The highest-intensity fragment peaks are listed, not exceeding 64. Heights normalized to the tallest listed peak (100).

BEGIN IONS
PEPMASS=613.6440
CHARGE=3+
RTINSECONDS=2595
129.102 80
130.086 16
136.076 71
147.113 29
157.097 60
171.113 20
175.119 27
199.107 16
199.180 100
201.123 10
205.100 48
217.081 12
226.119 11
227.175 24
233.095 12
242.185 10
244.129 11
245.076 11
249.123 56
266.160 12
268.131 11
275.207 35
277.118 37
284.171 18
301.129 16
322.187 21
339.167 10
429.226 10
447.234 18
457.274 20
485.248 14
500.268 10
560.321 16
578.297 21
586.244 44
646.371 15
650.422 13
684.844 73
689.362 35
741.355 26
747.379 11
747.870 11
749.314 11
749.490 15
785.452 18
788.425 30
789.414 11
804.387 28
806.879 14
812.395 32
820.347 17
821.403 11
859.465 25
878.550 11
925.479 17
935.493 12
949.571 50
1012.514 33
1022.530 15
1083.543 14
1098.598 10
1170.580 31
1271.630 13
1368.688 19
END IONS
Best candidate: IIN(deam)EPTSASLAYGMDKK
Probability correct: 0.95
Modifications: deamidation on N3
Elemental formula: C80H131N19O28S
Matched intensity: 42%
Backbone bonds with an ion: 12 of 16
Order not fixed by the main ion series: N3-E4, G13-D15
Peaks accounted for: 129.10 -> y1-18, 130.09 -> y1-17, 136.08 -> imm. Y, 147.11 -> y1, 199.18 -> a2, 227.18 -> b2, 275.21 -> y2, 578.30 -> y5, 684.84 -> y13(2+), 741.36 -> y6, 806.88 -> y15(2+), 812.40 -> y7, 925.48 -> y8, 1012.51 -> y9, 1083.54 -> y10, 1170.58 -> y11, 1271.63 -> y12, 1368.69 -> y13

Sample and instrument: The material is from Maribacter sp. MAR_2009_72. Sample conditions: strain: MAR_2009_72 (DSM 29384); material: cells; medium: HaHa_100V with 0.3 g/L casamino acids; treatment: galactose; dose: 2 g/L; time: harvest at OD600 0.25. Digestion enzyme: trypsin. Instrument = Q Exactive HF; fragmentation = HCD.